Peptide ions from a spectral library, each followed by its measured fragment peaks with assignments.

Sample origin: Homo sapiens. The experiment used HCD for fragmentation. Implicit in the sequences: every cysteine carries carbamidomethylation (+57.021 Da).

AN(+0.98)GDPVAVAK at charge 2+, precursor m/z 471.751
<pre>
110.0724 / 23
120.0819 / 29
129.0539 / 22
129.1032 / 30 = y1-H2O
130.0872 / 24 = y1-NH3
134.9943 / 138
136.9904 / 17
141.0670 / 25
145.0614 / 27 = internal-N(+0.98)G-CO
147.1137 / 74 = y1
169.1347 / 17
173.0571 / 22 = internal-N(+0.98)G
185.1655 / 13
187.0725 / 222 = b2
198.0889 / 52
200.1405 / 13 = y2-H2O
204.1358 / 57
218.1513 / 253 = y2
232.0626 / 31
244.0945 / 72 = b3
262.1199 / 53
264.1081 / 12
268.1663 / 51 = internal-PVA
269.1261 / 137
275.1244 / 13
284.0105 / 28
288.0843 / 227 = internal-N(+0.98)GD
292.6940 / 140 = y6++
294.9522 / 17
295.1064 / 16
302.1362 / 60
313.1169 / 16
317.2193 / 55 = y3
323.0948 / 19
331.1257 / 19 = a4
341.1113 / 151 = b4-H2O
342.2299 / 20
350.2062 / 14 = y7++
359.1223 / 373 = b4
367.2381 / 18 = internal-PVAV
386.9735 / 17
388.2577 / 85 = y4
393.1883 / 25
400.1915 / 33
425.5315 / 29
425.8599 / 20
427.2280 / 21 = y9-H2O++
433.2207 / 21
436.2324 / 215 = y9++
438.2727 / 24 = internal-PVAVA
438.8727 / 21
442.1898 / 16
487.3265 / 32 = y5
520.2488 / 31
530.2502 / 58
530.7518 / 59
537.2275 / 18
555.2482 / 24 = b6
584.3804 / 999 = y6
604.7324 / 17
638.8001 / 129
683.3169 / 65
699.4064 / 142 = y7
725.3450 / 71 = b8
756.4280 / 222 = y8
785.3768 / 31
786.3799 / 33
850.2470 / 17
871.4581 / 225 = y9
</pre>
How sure: 99%